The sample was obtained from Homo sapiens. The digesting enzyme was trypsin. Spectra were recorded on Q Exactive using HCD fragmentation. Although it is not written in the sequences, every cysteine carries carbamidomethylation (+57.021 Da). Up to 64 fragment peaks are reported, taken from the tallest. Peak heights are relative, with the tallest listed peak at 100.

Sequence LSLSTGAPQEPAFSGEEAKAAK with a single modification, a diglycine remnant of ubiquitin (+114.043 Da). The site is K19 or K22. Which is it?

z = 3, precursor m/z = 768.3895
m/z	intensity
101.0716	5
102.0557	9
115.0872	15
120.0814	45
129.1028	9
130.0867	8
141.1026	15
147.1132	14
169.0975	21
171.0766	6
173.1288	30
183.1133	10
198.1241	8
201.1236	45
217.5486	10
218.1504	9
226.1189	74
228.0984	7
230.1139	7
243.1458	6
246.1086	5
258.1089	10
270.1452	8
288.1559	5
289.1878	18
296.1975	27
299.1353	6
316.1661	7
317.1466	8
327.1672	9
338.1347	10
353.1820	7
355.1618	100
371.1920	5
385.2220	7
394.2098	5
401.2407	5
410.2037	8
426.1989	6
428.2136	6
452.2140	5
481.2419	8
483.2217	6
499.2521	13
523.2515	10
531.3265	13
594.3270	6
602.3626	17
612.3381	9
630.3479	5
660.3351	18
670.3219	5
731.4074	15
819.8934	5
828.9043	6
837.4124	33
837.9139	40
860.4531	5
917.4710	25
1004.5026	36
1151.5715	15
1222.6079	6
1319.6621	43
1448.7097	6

Modification at K19 explains y1 at 147.1132, y2 at 218.1504 and y3 at 289.1878; modification at K22 does not. The peptide is LSLSTGAPQEPAFSGEEAK(+114.04)AAK, with the modification on K19.

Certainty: 99%
Marked peaks:
* 147.1132 = y1 +K
* 218.1504 = y2 +A
* 289.1878 = y3 +A
* 531.3265 = y4 +K(+114.04)
* 602.3626 = y5 +A
* 731.4074 = y6 +E
* 860.4531 = y7 +E
* 917.4710 = y8 +G
* 1004.5026 = y9 +S
* 1151.5715 = y10 +F
* 1222.6079 = y11 +A
* 1319.6621 = y12 +P
* 660.3351 = y12++
* 1448.7097 = y13 +E
* 837.4124 = y15++ +PQ
* 201.1236 = b2 +LS
* 401.2407 = b4 +LS
* 630.3479 = b7 +TGA
* 129.1028 = y1-H2O
* 130.0867 = y1-NH3
* 828.9043 = y15-NH3++
* 183.1133 = b2-H2O
* 296.1975 = b3-H2O
* 612.3381 = b7-H2O
* 173.1288 = a2
* 141.1026 = internal AP-CO
* 169.0975 = internal AP
* 198.1241 = internal PQ-CO
* 226.1189 = internal PQ
* 228.0984 = internal STG-H2O
* 230.1139 = internal TGA
* 246.1086 = internal STG
* 258.1089 = internal QE
* 270.1452 = internal SLS-H2O
* 288.1559 = internal SLS
* 316.1661 = internal PAF
* 317.1466 = internal STGA
* 327.1672 = internal TGAP
* 355.1618 = internal PQE
* 385.2220 = internal AK(+114.04)A
* 426.1989 = internal APQE
* 452.2140 = internal PQEP
* 523.2515 = internal PQEPA
* 670.3219 = internal PQEPAF
* 101.0716 = imm Q
* 102.0557 = imm E
* 120.0814 = imm F
* 837.9139 = y15++ isotope